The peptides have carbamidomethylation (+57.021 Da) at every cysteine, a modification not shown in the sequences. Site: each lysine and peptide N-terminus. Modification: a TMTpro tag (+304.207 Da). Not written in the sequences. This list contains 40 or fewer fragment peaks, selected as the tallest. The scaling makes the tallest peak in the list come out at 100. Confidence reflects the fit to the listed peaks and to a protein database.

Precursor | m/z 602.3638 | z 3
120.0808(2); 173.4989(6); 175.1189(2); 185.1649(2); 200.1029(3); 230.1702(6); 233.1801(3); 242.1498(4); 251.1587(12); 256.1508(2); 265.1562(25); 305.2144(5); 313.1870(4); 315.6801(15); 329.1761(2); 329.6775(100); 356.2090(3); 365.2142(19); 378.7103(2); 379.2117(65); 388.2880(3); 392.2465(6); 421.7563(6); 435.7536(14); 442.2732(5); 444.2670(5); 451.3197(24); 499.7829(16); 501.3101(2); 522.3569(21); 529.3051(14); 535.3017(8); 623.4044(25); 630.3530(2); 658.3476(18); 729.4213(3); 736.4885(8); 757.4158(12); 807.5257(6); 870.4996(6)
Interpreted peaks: y1 +K (451.32) | y2 +A (522.36) | y3 +T (623.40) | y4 +L (736.49) | y5 +A (807.53) | b1 +S (392.25) | b2 +H (529.31) | b2 2+ (265.16) | b3 +E (658.35) | b3 2+ (329.68) | b4 +V (757.42) | b4 2+ (379.21) | b5 +I (870.50) | b5 2+ (435.75) | b6 2+ +Q (499.78) | b7 2+ +A (535.30) | b2-H2O 2+ (256.15) | a2 (501.31) | a3 (630.35) | a4 (729.42) | internal-QA (200.10) | internal-IQ (242.15) | internal-IQA (313.19) | tag ion (305.21)
Match: SHEVIQALTAK - very strong
Modified residues: only the fixed ones | Formula: C68[13C]14H139N17[15N]4O23 | Calculated mass: 1804.0704 Da | Mass error: -0.4 ppm | Intensity explained: 81% | Cleavages seen: 10 of 10 | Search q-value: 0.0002 | Protein match: N-acetylglucosamine-6-phosphate deacetylase (Amdhd2, Q5BJY6) | Position in protein: 193-203 | Neutral mass: 1804.070 Da

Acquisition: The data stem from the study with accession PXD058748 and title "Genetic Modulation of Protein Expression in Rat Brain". The sample material stems from Rattus norvegicus. Sample details: material: whole brain. Protein digestion was performed with trypsin. Run on Orbitrap Fusion, fragmented with HCD.